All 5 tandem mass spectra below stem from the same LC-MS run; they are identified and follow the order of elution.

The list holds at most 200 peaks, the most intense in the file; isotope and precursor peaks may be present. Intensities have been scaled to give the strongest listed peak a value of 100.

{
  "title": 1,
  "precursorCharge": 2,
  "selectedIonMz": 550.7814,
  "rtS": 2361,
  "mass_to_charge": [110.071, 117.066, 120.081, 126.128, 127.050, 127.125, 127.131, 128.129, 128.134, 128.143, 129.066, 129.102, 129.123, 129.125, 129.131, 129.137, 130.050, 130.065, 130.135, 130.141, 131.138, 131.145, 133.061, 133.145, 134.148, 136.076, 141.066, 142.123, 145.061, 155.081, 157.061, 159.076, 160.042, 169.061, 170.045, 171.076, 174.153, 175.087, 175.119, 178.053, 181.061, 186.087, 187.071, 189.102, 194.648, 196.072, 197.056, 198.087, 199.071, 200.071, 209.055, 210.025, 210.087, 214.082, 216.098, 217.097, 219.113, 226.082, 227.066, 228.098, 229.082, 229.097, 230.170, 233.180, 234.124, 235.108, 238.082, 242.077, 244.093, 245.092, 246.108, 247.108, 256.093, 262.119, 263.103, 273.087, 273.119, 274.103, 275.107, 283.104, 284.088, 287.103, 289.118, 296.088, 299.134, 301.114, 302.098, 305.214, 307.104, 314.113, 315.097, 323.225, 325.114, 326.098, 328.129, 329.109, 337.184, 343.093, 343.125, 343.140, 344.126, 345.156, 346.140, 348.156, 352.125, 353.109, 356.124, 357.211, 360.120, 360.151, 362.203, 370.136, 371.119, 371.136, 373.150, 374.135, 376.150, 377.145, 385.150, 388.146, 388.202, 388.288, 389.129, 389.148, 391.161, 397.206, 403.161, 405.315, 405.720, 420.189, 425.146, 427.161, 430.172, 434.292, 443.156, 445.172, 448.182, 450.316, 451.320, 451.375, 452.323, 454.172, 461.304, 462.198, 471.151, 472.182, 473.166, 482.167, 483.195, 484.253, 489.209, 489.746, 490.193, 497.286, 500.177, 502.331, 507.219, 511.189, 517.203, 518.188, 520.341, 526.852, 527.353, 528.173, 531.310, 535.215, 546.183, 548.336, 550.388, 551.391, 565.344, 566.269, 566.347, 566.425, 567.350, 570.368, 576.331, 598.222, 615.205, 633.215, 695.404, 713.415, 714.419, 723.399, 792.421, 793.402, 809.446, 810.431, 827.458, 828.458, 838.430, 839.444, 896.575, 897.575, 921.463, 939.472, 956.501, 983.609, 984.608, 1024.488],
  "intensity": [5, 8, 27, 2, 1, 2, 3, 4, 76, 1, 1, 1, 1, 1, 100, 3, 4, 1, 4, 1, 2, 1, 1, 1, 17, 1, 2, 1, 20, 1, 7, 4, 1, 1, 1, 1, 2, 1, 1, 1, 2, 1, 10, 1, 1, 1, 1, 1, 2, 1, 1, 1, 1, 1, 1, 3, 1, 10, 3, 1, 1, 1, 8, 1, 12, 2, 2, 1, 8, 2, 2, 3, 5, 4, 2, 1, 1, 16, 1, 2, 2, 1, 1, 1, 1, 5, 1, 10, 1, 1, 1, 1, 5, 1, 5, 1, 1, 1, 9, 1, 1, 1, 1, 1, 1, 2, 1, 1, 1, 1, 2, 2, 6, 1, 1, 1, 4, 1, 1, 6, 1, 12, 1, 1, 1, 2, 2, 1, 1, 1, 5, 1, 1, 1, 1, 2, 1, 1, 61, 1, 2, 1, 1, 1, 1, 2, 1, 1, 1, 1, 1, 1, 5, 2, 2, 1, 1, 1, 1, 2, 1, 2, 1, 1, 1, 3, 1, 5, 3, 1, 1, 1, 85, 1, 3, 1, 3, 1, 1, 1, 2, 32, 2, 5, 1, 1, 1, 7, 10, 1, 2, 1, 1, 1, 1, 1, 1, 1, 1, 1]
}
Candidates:
1. SGENFDK[TMTpro] - 0.95
Explained intensity: 76%; Taxon: Mus musculus; Order not fixed by the main ion series: S1-G2
Explained peaks: 117.066 a2+ | 120.081 imm F | 126.128 reporter ion | 127.125 reporter ion | 127.131 reporter ion | 128.129 reporter ion | 128.134 reporter ion | 128.143 reporter ion | 129.125 reporter ion | 129.131 reporter ion | 129.137 reporter ion | 130.135 reporter ion | 130.141 reporter ion | 131.138 reporter ion | 131.145 reporter ion | 133.145 reporter ion | 134.148 reporter ion | 145.061 b2+ | 159.076 internal GE-CO | 169.061 internal GE-H2O | 187.071 internal GE | 216.098 internal EN-CO | 226.082 internal EN-H2O | 234.124 internal NF-CO | 235.108 internal FD-CO | 244.093 internal EN | 246.108 a3+ | 256.093 b3-H2O+ | 262.119 internal NF | 263.103 internal FD | 274.103 b3+ | 275.107 b3+ isotope | 283.104 internal GEN-H2O | 301.114 internal GEN | 305.214 cleaved tag | 360.151 a4+ | 370.136 b4-H2O+ | 371.119 b4-NH3+ | 371.136 b4-H2O+ isotope | 373.150 internal ENF-H2O | 377.145 internal NFD | 388.146 b4+ | 391.161 internal ENF | 405.720 y4-NH3++ | 434.292 y1-NH3+ | 448.182 internal GENF | 451.320 y1+ | 452.323 y1+ isotope | 507.219 a5+ | 517.203 b5-H2O+ | 518.188 b5-NH3+ | 535.215 b5+ | 548.336 y2-H2O+ | 566.347 y2+ | 567.350 y2+ isotope | 633.215 b6-NH3+ | 695.404 y3-H2O+ | 713.415 y3+ | 714.419 y3+ isotope | 809.446 y4-H2O+ | 810.431 y4-NH3+ | 827.458 y4+ | 828.458 y4+ isotope | 939.472 y5-NH3+ | 956.501 y5+

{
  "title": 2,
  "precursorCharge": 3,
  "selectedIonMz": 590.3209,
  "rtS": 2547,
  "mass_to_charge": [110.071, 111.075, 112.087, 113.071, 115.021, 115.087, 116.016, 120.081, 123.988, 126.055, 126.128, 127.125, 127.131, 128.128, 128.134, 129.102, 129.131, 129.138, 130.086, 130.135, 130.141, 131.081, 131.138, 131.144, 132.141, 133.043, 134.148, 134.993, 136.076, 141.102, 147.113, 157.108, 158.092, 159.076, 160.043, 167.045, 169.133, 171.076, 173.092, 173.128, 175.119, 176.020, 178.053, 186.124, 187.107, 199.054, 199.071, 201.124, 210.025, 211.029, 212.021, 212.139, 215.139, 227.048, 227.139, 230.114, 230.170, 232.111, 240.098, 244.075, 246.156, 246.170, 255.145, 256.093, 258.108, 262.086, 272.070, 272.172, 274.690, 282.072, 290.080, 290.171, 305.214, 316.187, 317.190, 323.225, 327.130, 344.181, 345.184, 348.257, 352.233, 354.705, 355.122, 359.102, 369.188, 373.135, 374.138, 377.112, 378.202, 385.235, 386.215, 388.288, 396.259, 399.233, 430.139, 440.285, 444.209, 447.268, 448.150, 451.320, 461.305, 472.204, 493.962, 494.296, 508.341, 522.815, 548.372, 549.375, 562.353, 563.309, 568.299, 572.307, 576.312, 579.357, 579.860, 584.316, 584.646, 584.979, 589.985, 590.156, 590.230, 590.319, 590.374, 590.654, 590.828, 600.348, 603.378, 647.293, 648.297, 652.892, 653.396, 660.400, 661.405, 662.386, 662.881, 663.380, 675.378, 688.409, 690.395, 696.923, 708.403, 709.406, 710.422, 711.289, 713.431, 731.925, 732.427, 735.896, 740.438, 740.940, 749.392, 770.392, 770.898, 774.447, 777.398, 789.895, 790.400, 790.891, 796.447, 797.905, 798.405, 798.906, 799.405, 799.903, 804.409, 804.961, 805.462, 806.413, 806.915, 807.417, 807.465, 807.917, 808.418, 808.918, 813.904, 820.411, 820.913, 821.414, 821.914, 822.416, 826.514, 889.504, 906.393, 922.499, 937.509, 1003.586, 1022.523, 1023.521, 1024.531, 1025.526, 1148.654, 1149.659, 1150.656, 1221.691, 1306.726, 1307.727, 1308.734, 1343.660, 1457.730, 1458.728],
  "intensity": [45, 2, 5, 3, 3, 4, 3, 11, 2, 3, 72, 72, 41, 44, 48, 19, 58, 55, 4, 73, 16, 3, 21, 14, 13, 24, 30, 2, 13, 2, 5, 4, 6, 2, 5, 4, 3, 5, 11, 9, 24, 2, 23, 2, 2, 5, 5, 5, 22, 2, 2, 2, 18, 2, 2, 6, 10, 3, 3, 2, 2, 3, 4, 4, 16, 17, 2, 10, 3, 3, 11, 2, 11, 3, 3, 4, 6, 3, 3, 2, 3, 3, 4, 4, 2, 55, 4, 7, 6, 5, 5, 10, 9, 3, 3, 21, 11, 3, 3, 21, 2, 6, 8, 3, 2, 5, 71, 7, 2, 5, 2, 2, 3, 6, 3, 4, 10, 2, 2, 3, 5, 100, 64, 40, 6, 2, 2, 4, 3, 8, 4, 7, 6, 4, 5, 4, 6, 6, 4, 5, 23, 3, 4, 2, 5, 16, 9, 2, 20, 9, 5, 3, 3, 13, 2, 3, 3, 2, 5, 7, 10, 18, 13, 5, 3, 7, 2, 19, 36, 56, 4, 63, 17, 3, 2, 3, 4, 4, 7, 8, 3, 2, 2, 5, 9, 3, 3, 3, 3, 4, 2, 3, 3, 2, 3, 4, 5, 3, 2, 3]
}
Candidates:
1. C[Carbamidomethyl]ESAFLSK[TMTpro]RNPR - 0.99
Explained intensity: 47%; Taxon: Mus musculus; Order not fixed by the main ion series: F5-R9
Explained peaks: 112.087 imm R-NH3 | 120.081 imm F | 126.128 reporter ion | 127.125 reporter ion | 127.131 reporter ion | 128.128 reporter ion | 128.134 reporter ion | 129.131 reporter ion | 129.138 reporter ion | 130.135 reporter ion | 130.141 reporter ion | 131.138 reporter ion | 131.144 reporter ion | 132.141 reporter ion | 133.043 imm C(cam) | 134.148 reporter ion | 157.108 y1-H2O+ | 158.092 y1-NH3+ | 175.119 y1+ | 255.145 y2-NH3+ | 262.086 a2+ | 272.070 b2-H2O+ | 272.172 y2+ | 290.080 b2+ | 305.214 cleaved tag | 359.102 b3-H2O+ | 369.188 y3-NH3+ | 377.112 b3+ | 386.215 y3+ | 430.139 b4-H2O+ | 448.150 b4+ | 493.962 y10+++ | 494.296 y10+++ isotope | 522.815 y6-NH3++ | 579.357 y7-NH3++ | 579.860 y7-NH3++ isotope | 584.316 parent-H2O+++ | 584.646 parent-NH3+++ | 584.979 parent-NH3+++ isotope | 590.319 parent+++ | 590.654 parent+++ isotope | 652.892 y8-NH3++ | 653.396 y8-NH3++ isotope | 688.409 y9-NH3++ | 696.923 y9++ | 731.925 y10-NH3++ | 732.427 y10-NH3++ isotope | 740.438 y10++ | 740.940 y10++ isotope | 749.392 b10++ | 796.447 y11-NH3++ | 804.961 y11++ | 805.462 y11++ isotope

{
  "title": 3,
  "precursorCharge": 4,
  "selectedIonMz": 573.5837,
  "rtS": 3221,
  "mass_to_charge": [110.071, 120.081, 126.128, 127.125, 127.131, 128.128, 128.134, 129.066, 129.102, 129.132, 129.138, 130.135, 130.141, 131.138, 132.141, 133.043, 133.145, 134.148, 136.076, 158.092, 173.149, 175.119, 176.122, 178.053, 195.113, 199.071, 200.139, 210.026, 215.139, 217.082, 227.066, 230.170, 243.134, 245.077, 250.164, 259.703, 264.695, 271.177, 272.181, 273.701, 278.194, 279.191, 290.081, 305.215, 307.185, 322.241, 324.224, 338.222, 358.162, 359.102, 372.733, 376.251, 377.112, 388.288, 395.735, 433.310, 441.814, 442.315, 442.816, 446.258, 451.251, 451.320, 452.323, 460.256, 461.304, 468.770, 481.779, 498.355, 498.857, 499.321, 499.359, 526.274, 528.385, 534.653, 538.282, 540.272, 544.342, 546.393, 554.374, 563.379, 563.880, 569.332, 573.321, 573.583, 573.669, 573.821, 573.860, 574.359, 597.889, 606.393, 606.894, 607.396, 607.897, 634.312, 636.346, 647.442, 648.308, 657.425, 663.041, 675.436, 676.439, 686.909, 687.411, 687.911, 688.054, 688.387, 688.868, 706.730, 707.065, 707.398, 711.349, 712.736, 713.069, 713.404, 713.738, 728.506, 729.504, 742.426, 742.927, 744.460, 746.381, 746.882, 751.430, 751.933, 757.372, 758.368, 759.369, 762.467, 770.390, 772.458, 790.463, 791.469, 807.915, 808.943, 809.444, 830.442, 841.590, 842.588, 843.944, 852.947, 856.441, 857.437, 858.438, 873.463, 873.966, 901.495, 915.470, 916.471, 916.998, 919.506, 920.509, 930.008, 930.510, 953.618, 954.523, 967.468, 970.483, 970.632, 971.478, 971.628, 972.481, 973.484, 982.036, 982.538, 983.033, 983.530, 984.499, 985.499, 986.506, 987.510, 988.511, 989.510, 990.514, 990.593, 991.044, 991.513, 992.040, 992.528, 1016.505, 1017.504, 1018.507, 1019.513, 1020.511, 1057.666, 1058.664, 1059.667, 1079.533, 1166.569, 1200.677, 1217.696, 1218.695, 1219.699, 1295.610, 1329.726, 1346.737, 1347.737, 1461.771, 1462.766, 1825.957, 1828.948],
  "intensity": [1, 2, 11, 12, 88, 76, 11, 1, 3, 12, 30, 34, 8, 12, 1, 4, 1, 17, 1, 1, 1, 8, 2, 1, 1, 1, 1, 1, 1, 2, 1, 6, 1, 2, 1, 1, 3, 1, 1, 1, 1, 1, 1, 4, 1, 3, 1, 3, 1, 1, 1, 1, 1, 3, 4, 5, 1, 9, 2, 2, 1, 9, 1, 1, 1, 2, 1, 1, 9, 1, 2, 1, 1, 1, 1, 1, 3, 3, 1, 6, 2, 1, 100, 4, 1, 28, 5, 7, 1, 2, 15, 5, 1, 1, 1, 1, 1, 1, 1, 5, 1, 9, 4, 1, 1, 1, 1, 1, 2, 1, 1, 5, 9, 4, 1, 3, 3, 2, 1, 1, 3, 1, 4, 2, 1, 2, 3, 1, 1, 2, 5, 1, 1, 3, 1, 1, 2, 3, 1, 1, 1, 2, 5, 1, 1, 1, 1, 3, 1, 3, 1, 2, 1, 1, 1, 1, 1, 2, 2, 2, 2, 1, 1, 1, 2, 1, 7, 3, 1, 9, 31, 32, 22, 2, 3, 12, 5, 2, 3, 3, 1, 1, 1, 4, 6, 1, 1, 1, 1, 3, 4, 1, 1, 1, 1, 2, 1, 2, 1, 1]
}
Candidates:
1. K[TMTpro]LEDEC[Carbamidomethyl]SELK[TMTpro]K[TMTpro] - 0.90
2. [TMTpro]-KLEDEC[Carbamidomethyl]SELK[TMTpro]K[TMTpro] - 0.05
Positional isomers that this scan does not fully resolve.
Explained intensity: 50%; Order not fixed by the main ion series: none
Explained peaks (first sequence): 126.128 reporter ion | 127.125 reporter ion | 127.131 reporter ion | 128.128 reporter ion | 128.134 reporter ion | 129.132 reporter ion | 129.138 reporter ion | 130.135 reporter ion | 130.141 reporter ion | 131.138 reporter ion | 132.141 reporter ion | 133.043 imm C(cam) | 133.145 reporter ion | 134.148 reporter ion | 264.695 b2-H2O++ | 273.701 b2++ | 305.215 cleaved tag | 338.222 b3++ | 358.162 internal LED | 359.102 internal EC[Carbamidomethyl]S-H2O | 377.112 internal EC[Carbamidomethyl]S | 395.735 b4++ | 433.310 y1-H2O+ | 442.315 y2++ | 442.816 y2++ isotope | 451.251 b5-H2O++ | 451.320 y1+ | 452.323 y1+ isotope | 460.256 b5++ | 498.857 y3++ | 499.359 y3++ isotope | 528.385 b2-H2O+ | 540.272 b6++ | 546.393 b2+ | 554.374 y4-H2O++ | 563.379 y4++ | 563.880 y4++ isotope | 569.332 parent-NH3++++ | 573.583 parent++++ | 597.889 y5-H2O++ | 606.894 y5++ | 607.396 y5++ isotope | 607.897 y5++ 2nd isotope | 647.442 a3+ | 648.308 b8++ | 657.425 b3-H2O+ | 675.436 b3+ | 676.439 b3+ isotope | 686.909 y6++ | 687.411 y6++ isotope | 687.911 y6++ 2nd isotope | 742.426 y7-H2O++ | 742.927 y7-H2O++ isotope | 751.430 y7++ | 751.933 y7++ isotope | 762.467 a4+ | 772.458 b4-H2O+ | 790.463 b4+ | 791.469 b4+ isotope | 808.943 y8++ | 809.444 y8++ isotope | 873.463 y9++ | 873.966 y9++ isotope | 901.495 b5-H2O+ | 919.506 b5+ | 920.509 b5+ isotope | 930.008 y10++ | 930.510 y10++ isotope | 1079.533 b6+ | 1166.569 b7+ | 1295.610 b8+

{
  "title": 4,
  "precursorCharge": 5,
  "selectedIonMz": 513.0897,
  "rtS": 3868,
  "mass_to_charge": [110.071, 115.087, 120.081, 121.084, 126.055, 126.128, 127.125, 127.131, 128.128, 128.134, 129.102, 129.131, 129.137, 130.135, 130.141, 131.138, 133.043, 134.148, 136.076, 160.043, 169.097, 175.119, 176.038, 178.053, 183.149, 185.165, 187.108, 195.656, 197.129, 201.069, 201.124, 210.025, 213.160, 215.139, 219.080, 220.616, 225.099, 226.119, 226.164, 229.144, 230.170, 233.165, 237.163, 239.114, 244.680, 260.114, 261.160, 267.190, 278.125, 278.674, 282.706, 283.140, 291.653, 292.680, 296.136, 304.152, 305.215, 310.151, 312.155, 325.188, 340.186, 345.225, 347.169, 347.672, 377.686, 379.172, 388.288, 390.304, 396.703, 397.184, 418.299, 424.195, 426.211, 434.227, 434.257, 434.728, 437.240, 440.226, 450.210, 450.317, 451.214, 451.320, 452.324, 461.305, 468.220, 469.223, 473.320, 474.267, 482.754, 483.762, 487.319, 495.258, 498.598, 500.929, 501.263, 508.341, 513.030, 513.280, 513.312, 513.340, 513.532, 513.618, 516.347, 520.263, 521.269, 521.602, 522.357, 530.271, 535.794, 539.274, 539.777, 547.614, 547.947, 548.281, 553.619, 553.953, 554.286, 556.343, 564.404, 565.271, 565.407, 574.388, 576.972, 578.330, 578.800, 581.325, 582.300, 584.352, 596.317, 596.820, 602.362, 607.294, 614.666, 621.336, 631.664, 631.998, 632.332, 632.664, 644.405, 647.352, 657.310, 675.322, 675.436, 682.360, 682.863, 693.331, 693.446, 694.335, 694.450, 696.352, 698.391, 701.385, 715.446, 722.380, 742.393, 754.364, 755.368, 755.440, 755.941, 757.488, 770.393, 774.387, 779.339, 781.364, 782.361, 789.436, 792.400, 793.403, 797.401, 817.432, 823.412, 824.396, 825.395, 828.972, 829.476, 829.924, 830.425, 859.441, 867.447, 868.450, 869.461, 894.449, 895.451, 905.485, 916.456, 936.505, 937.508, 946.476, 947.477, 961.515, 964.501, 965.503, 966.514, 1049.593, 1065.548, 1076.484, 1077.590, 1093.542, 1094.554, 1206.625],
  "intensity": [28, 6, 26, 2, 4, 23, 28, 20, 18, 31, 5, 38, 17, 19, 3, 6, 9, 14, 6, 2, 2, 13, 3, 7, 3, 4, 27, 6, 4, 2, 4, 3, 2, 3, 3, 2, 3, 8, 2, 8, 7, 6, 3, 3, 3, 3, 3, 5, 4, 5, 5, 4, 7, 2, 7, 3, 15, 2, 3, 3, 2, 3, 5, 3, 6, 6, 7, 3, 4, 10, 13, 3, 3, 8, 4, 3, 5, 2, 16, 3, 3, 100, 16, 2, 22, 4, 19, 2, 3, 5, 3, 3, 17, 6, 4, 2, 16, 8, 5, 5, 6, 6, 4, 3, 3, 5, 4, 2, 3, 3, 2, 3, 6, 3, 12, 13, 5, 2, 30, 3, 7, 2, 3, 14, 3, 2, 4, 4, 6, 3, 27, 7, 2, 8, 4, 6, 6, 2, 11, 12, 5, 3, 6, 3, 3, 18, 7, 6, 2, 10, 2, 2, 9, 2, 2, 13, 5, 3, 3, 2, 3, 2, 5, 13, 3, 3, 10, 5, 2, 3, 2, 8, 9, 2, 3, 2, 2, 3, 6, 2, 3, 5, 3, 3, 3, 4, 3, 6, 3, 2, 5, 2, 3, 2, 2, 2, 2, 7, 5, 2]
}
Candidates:
1. ASHTAPQVLFSHREPPLELK[TMTpro] - 0.99
Explained intensity: 49%; Taxon: Mus musculus; Order not fixed by the main ion series: A1-H3, S11-E14, P16-L17
Explained peaks: 110.071 imm H | 120.081 imm F | 121.084 imm F isotope | 126.128 reporter ion | 127.125 reporter ion | 127.131 reporter ion | 128.128 reporter ion | 128.134 reporter ion | 129.131 reporter ion | 129.137 reporter ion | 130.135 reporter ion | 130.141 reporter ion | 131.138 reporter ion | 134.148 reporter ion | 226.164 y1++ | 278.125 b3-H2O+ | 282.706 y2++ | 283.140 b6++ | 296.136 b3+ | 305.215 cleaved tag | 310.151 internal HTA | 325.188 internal PQV | 340.186 internal PLE | 347.169 b7++ | 347.672 b7++ isotope | 379.172 b4-H2O+ | 396.703 b8++ | 397.184 b4+ | 437.240 internal EPPL | 440.226 a5+ | 450.210 b5-H2O+ | 451.214 b5-H2O+ isotope | 451.320 y1+ | 452.324 y1+ isotope | 468.220 b5+ | 469.223 b5+ isotope | 520.263 internal HREP | 521.269 b14+++ | 521.602 b14+++ isotope | 553.619 b15+++ | 553.953 b15+++ isotope | 554.286 b15+++ 2nd isotope | 556.343 y7-H2O++ | 564.404 y2+ | 565.271 b6+ | 565.407 y2+ isotope | 675.322 b7-H2O+ | 675.436 y3-H2O+ | 693.331 b7+ | 693.446 y3+ | 694.335 b7+ isotope | 694.450 y3+ isotope | 755.440 y10++ | 755.941 y10++ isotope | 774.387 b8-H2O+ | 792.400 b8+ | 793.403 b8+ isotope | 828.972 y11++ | 829.476 y11++ isotope | 829.924 b15++ | 830.425 b15++ isotope | 905.485 b9+

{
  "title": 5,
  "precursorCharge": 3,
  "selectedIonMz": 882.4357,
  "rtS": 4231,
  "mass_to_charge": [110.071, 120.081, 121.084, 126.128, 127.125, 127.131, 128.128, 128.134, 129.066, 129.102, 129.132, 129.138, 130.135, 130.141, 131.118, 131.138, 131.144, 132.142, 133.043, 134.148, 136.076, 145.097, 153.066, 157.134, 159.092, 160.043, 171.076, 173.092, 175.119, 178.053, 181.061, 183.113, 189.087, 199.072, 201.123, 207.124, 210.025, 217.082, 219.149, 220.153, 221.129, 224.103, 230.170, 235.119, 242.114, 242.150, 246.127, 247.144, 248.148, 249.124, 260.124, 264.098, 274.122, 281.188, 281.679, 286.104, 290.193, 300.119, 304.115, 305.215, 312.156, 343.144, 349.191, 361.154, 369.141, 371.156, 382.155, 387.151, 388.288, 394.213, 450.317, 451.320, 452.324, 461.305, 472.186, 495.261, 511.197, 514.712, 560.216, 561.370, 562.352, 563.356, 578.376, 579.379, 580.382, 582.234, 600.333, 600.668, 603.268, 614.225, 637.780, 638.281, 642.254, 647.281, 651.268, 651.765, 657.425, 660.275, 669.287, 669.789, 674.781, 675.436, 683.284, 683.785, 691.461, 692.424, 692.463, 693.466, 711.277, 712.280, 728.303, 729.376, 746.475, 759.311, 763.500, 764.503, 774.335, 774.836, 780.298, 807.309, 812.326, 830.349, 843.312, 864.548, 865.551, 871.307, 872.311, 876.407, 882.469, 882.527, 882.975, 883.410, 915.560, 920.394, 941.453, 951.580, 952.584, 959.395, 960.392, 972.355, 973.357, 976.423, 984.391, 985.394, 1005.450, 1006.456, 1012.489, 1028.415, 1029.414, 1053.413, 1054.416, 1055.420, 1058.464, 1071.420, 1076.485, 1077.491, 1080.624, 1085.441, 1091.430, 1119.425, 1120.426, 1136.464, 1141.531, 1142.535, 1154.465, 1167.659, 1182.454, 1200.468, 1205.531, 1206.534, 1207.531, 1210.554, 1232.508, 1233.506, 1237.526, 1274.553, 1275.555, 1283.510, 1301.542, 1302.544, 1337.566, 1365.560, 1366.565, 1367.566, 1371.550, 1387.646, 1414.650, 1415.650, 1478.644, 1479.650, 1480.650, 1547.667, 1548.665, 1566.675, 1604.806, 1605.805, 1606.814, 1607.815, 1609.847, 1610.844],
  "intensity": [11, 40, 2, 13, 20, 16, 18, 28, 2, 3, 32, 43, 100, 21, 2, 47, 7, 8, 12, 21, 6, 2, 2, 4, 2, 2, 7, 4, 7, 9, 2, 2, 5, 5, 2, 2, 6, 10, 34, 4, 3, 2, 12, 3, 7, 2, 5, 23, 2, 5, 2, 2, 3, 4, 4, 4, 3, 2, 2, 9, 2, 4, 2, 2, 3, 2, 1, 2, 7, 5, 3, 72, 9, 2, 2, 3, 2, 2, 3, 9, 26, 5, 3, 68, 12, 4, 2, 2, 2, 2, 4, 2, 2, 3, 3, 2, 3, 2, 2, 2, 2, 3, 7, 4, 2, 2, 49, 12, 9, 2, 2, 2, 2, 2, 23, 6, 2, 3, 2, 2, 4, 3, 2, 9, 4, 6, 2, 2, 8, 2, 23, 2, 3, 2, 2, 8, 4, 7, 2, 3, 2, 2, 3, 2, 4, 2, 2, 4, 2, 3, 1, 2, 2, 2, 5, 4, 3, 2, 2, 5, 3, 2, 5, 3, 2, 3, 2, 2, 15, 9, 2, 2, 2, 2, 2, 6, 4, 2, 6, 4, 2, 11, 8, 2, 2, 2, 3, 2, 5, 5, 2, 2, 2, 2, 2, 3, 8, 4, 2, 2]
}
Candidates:
1. FVFTPHM[Oxidation]EAEC[Carbamidomethyl]LSESTALQK[TMTpro] - 0.98
Explained intensity: 78%; Taxon: Mus musculus; Order not fixed by the main ion series: F1-V2, P5-H6
Explained peaks: 110.071 imm H | 120.081 imm F | 121.084 imm F isotope | 126.128 reporter ion | 127.125 reporter ion | 127.131 reporter ion | 128.128 reporter ion | 128.134 reporter ion | 129.132 reporter ion | 129.138 reporter ion | 130.135 reporter ion | 130.141 reporter ion | 131.138 reporter ion | 131.144 reporter ion | 132.142 reporter ion | 133.043 imm C(cam) | 134.148 reporter ion | 145.097 internal TA-CO | 171.076 internal ST-H2O | 173.092 internal TA | 183.113 internal LS-H2O | 189.087 internal ST | 199.072 internal SE-H2O | 201.123 internal LS | 207.124 internal PH-CO | 217.082 internal SE | 219.149 a2+ | 220.153 a2+ isotope | 221.129 internal FT-CO | 235.119 internal PH | 242.114 internal STA-H2O | 242.150 internal LQ | 246.127 internal C[Carbamidomethyl]L-CO | 247.144 b2+ | 248.148 b2+ isotope | 249.124 internal FT | 260.124 internal STA | 274.122 internal C[Carbamidomethyl]L | 281.679 y2-NH3++ | 286.104 internal SES-H2O | 290.193 y2++ | 304.115 internal SES | 305.215 cleaved tag | 343.144 internal C[Carbamidomethyl]LS-H2O | 361.154 internal C[Carbamidomethyl]LS | 382.155 internal PHM[Oxidation] | 394.213 b3+ | 451.320 y1+ | 452.324 y1+ isotope | 495.261 b4+ | 511.197 internal PHM[Oxidation]E | 561.370 y2-H2O+ | 562.352 y2-NH3+ | 563.356 y2-NH3+ isotope | 579.379 y2+ | 580.382 y2+ isotope | 582.234 internal PHM[Oxidation]EA | 603.268 b10++ | 675.436 y3-NH3+ | 683.284 b11++ | 683.785 b11++ isotope | 692.463 y3+ | 693.466 y3+ isotope | 711.277 internal PHM[Oxidation]EAE | 712.280 internal PHM[Oxidation]EAE isotope | 729.376 b6+ | 746.475 y4-NH3+ | 763.500 y4+ | 764.503 y4+ isotope | 774.335 b13-H2O++ | 774.836 b13-H2O++ isotope | 864.548 y5+ | 865.551 y5+ isotope | 876.407 b7+ | 941.453 b8-CH4SO+ | 951.580 y6+ | 952.584 y6+ isotope | 1005.450 b8+ | 1006.456 b8+ isotope | 1012.489 b9-CH4SO+ | 1076.485 b9+ | 1077.491 b9+ isotope | 1080.624 y7+ | 1141.531 b10-CH4SO+ | 1142.535 b10-CH4SO+ isotope | 1167.659 y8+ | 1205.531 b10+ | 1206.534 b10+ isotope | 1207.531 b10+ 2nd isotope | 1337.566 a11+ | 1365.560 b11+ | 1366.565 b11+ isotope | 1367.566 b11+ 2nd isotope | 1414.650 b12-CH4SO+ | 1415.650 b12-CH4SO+ isotope | 1478.644 b12+ | 1479.650 b12+ isotope | 1480.650 b12+ 2nd isotope | 1547.667 b13-H2O+ | 1548.665 b13-H2O+ isotope

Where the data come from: Species listed for the study: Acyrthosiphon pisum and Mus musculus. Digestion was done with trypsin. Fragmentation technique: HCD.